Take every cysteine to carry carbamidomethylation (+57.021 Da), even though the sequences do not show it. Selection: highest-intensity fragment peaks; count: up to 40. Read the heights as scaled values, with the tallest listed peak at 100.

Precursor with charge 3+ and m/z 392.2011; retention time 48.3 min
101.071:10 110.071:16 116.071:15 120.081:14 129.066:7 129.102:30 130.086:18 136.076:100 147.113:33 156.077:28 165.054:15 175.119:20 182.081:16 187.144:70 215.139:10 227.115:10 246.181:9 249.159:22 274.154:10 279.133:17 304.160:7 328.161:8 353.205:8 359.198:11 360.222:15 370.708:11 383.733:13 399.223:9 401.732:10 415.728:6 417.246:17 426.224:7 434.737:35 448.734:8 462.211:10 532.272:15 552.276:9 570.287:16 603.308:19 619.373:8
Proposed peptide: AGPHKEIYPY
How sure: 70%
Alternative assignments: -
Annotated peaks: 136.076 [immonium Y]; 279.133 [y2]; 182.081 [y1]; 110.071 [immonium H]; 101.071 [a2]; 552.276 [y9^2]; 448.734 [b8^2]; 129.066 [b2]

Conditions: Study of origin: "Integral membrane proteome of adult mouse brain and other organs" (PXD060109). This sample is of Mus musculus origin. Experimental condition: genotype: wild type; material: heart; extract: integral membrane fraction (carbonate-extracted); time: adult. Digestion of the proteins employed trypsin.